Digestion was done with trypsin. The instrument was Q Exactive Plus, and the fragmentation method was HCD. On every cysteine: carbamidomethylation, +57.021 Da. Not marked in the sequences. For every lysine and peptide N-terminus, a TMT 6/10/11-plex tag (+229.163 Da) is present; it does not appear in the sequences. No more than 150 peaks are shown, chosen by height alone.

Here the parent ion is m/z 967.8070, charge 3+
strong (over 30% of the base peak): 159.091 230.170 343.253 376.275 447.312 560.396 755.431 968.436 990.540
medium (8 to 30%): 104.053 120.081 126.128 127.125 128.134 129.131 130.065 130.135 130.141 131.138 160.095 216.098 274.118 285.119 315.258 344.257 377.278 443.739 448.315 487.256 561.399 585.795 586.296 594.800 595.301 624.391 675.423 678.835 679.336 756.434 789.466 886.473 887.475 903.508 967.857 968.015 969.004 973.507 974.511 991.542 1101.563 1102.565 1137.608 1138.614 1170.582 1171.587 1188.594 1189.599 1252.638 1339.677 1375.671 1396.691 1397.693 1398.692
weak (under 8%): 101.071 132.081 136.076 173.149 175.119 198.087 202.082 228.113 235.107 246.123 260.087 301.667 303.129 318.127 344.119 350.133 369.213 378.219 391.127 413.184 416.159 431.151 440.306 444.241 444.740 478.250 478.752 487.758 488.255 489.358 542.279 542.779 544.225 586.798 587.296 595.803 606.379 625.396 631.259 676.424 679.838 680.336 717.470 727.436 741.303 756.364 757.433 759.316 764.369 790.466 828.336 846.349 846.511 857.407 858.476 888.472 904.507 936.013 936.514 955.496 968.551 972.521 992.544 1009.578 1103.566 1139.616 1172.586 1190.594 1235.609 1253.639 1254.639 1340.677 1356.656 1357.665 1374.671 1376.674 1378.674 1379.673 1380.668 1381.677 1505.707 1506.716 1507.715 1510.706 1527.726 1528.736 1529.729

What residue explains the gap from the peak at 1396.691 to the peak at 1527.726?
gap=131.035; residue=methionine (M); residue mass=131.040

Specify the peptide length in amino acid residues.
The peptide has 22 residues.

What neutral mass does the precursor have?
It is 2900.399 Da, since (m/z − 1.00728) × 3 gives that value.

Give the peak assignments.
376.275  y1 +K
447.312  y2 +A
560.396  y3 +L
675.423  y4 +D
789.466  y5 +N
903.508  y6 +N
990.540  y7 +S
1137.608  y8 +F
1252.638  y9 +D
1339.677  y10 +S
1396.691  y11 +G
1527.726  y12 +M
764.369  y12^2
857.407  y13^2 +W
343.253  b1 +I
440.306  b2 +P
624.391  b4 +PS
755.431  b5 +M
886.473  b6 +M
973.507  b7 +S
1101.563  b8 +Q
1188.594  b9 +S
1374.671  b10 +W
1505.707  b11 +M
443.739  y6-NH3^2
972.521  y7-H2O
487.256  y7-NH3^2
1235.609  y9-NH3
1378.674  y11-H2O
1379.673  y11-NH3
1510.706  y12-NH3
606.379  b4-H2O
955.496  b7-H2O
1170.582  b9-H2O
1356.656  b10-H2O
315.258  a1
727.436  a5
858.476  a6
198.087  int. SQ-H2O
202.082  int. SN
216.098  int. SQ
235.107  int. FS
246.123  int. SW-CO
260.087  int. GSD
274.118  int. SW
285.119  int. SQS-H2O
303.129  int. SQS
318.127  int. WM
344.119  int. NND
350.133  int. SDF
391.127  int. MGSD
413.184  int. PPSM
431.151  int. SNND
544.225  int. PPSMM
631.259  int. PPSMMS
101.071  Imm-Q
104.053  Imm-M
120.081  Imm-F
159.091  Imm-W
230.170  whole tag
126.128  tag reporter
127.125  tag reporter
128.134  tag reporter
129.131  tag reporter
130.135  tag reporter
130.141  tag reporter
131.138  tag reporter
160.095  Imm-W+i
344.257  b1+i
377.278  y1+i
444.241  y6-NH3^2+i
444.740  y6-NH3^2+2i
448.315  y2+i
487.758  y7-NH3^2+i
488.255  y7-NH3^2+2i
561.399  y3+i
625.396  b4+i
676.424  y4+i
756.434  b5+i
757.433  b5+2i
790.466  y5+i
887.475  b6+i
888.472  b6+2i
904.507  y6+i
974.511  b7+i
991.542  y7+i
992.544  y7+2i
1102.565  b8+i
1103.566  b8+2i
1138.614  y8+i
1139.616  y8+2i
1171.587  b9-H2O+i
1172.586  b9-H2O+2i
1189.599  b9+i
1190.594  b9+2i
1253.639  y9+i
1254.639  y9+2i
1340.677  y10+i
1357.665  b10-H2O+i
1375.671  b10+i
1376.674  b10+2i
1380.668  y11-NH3+i
1381.677  y11-NH3+2i
1397.693  y11+i
1398.692  y11+2i
1506.716  b11+i
1507.715  b11+2i
1528.736  y12+i
1529.729  y12+2i

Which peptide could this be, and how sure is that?
1. IPPSMMSQSWMGSDFSNNDLAK: near certain

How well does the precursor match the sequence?
theoretical_mz=967.8044; error=+2.7 ppm.

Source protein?
Outer membrane lipoprotein-sorting protein (E8L03_18695, A0ABX6NJH0), residues 107 to 128; it is shared, with other genes numbering 1.

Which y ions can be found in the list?
y1, y2, y3, y4, y5, y6, y7, y8, y9, y10, y11, y12 and y13.

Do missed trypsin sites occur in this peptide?
There are none.